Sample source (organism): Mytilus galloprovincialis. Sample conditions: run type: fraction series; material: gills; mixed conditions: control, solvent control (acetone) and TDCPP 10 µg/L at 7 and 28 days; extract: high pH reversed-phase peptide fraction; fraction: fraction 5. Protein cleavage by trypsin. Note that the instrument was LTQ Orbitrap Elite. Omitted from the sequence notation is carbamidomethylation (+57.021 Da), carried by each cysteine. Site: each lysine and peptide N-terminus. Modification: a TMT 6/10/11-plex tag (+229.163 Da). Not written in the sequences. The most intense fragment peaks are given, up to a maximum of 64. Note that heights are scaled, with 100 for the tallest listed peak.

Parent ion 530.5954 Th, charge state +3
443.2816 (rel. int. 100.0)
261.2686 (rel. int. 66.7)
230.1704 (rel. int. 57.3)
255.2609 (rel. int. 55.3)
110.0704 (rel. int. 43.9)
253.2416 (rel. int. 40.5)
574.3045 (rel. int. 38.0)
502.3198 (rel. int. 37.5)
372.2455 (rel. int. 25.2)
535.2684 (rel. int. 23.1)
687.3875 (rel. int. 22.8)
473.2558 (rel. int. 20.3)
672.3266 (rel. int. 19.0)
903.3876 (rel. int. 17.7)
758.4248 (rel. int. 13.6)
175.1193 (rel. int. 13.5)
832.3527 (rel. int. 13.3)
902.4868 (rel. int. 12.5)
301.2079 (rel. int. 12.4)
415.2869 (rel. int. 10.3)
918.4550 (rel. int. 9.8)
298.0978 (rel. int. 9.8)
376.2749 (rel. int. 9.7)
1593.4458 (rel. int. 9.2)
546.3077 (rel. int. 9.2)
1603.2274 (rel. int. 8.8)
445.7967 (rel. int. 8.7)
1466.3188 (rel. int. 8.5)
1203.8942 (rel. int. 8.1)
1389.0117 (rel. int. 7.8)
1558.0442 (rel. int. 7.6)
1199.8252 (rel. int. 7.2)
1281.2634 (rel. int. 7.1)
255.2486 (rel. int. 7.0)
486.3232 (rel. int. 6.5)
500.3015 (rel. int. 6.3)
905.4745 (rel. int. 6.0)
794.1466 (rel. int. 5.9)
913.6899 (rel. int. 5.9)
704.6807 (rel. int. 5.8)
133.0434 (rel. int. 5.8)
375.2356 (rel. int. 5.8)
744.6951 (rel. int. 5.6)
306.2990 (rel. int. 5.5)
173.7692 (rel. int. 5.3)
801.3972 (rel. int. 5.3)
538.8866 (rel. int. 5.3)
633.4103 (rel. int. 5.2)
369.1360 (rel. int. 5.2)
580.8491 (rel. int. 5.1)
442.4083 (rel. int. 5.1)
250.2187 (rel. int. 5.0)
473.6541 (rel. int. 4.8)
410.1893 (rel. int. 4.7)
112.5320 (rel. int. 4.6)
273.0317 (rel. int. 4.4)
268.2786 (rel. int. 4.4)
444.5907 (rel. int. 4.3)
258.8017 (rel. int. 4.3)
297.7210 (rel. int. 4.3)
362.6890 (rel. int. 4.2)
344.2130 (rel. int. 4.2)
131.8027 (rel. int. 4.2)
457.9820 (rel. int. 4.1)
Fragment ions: Imm-H (110.0704) | Imm-C(cam) (133.0434) | y1 (175.1193) | tag ion (230.1704) | b1 (344.2130) | internal ACH (369.1360) | y3 (375.2356) | b2 (473.2558) | y4 (535.2684) | a3 (546.3077) | b3 (574.3045) | y5 (672.3266) | b4 (687.3875) | b5 (758.4248) | y6 (832.3527) | y7 (903.3876) | b6 (918.4550)
Putative peptide: NETIACHCTVR (99%)
Modified residues: only the fixed ones | Elemental formula: C61[13C]4H109N20[15N]O21S2 | Precursor mass error: -0.6 ppm | Matched intensity: 35% | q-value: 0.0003 | Precursor neutral mass: 1588.764 Da | Stretches of unproven order: T9-V10